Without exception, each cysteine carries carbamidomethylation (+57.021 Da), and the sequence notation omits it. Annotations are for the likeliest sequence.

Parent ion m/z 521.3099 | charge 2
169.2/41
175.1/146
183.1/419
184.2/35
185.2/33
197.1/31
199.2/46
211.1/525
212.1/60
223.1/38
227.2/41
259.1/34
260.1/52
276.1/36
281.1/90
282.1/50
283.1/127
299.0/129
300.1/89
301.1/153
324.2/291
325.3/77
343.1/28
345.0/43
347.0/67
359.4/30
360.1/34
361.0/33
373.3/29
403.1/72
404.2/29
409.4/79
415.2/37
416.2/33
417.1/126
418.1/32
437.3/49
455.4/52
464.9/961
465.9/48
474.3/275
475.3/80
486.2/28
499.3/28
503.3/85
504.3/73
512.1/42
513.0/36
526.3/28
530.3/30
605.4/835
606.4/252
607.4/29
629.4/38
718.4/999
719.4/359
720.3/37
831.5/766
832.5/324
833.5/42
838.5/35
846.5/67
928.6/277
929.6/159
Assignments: 718.4 is y6, 464.9 is y8^2, 605.4 is y5, 831.5 is y7, 211.1 is b2, 183.1 is a2, 719.4 is y6+i, 832.5 is y7+i, 324.2 is b3, 928.6 is y8, 474.3 is y4, 606.4 is y5+i, 929.6 is y8+i, 175.1 is y1, 475.3 is y4+i, 409.4 is a4, 437.3 is b4
Plausible peptides:
  LPLIMALDR, probability 0.99
PTMs: none | Calculated mass: 1040.6052 Da | Mass error: +0.0 ppm | Backbone bonds with an ion: 6 of 8 | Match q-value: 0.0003 | Residues whose order the peaks leave open: A6-D8

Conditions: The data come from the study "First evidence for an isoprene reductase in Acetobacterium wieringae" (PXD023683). The sample: organism: enrichment culture (Acetobacterium wieringae and Comamonas sp.); material: cells; medium: H2/bicarbonate minimal medium; treatment: isoprene; time: 10 days. The enzyme used for digestion was trypsin. Fragmentation by HCD; spectra measured on Orbitrap Fusion Lumos. MS2 resolution: low (0.5 m/z tolerance).